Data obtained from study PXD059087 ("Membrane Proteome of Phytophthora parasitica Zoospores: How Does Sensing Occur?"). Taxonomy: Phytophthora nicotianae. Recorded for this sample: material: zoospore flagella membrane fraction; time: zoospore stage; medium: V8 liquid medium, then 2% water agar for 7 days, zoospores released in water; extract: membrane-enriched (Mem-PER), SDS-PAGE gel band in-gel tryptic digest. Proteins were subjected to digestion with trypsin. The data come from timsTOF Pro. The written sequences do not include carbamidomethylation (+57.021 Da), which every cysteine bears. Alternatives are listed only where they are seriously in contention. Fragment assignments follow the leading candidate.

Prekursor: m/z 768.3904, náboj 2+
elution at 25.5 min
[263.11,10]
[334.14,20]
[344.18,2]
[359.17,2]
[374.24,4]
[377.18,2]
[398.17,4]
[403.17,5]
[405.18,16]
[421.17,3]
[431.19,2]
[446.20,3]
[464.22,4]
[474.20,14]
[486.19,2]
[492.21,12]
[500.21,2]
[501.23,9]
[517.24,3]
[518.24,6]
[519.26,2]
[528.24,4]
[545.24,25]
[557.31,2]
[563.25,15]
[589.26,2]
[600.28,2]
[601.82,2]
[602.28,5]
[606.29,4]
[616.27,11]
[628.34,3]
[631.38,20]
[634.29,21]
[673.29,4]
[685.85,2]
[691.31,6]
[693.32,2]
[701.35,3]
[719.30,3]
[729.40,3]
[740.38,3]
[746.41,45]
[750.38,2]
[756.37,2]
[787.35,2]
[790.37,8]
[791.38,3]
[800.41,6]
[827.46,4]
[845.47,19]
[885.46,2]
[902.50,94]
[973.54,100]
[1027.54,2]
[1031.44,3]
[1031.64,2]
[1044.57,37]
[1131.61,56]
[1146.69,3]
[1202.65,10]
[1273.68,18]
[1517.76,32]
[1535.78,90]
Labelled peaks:
  374.24 y3+ +QVK
  631.38 y6+ +GSI
  746.41 y7+ +D
  845.47 y8+ +V
  902.50 y9+ +G
  973.54 y10+ +A
  1044.57 y11+ +A
  1131.61 y12+ +S
  1202.65 y13+ +A
  601.82 y13++
  1273.68 y14+ +A
  263.11 b2+ +FD
  334.14 b3+ +A
  405.18 b4+ +A
  492.21 b5+ +S
  563.25 b6+ +A
  634.29 b7+ +A
  691.31 b8+ +G
  790.37 b9+ +V
  827.46 y8-H2O+
  1027.54 y11-NH3+
  557.31 y12-H2O++
  628.34 y14-H2O++
  685.85 y15-H2O++
  474.20 b5-H2O+
  545.24 b6-H2O+
  616.27 b7-H2O+
  673.29 b8-H2O+
  1031.44 b12-H2O+
  377.18 a4+
  464.22 a5+
  606.29 a7+
  1535.78 precursor+
Putative IDs:
* FDAASAAGVDGSIQVK	confident
Chemical formula: C66H106N18O24
Theoretical neutral mass: 1534.7627 Da
Precursor error: +2.3 ppm
Backbone bonds with an ion: 10 of 15
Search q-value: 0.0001
Neutral mass: 1534.766 Da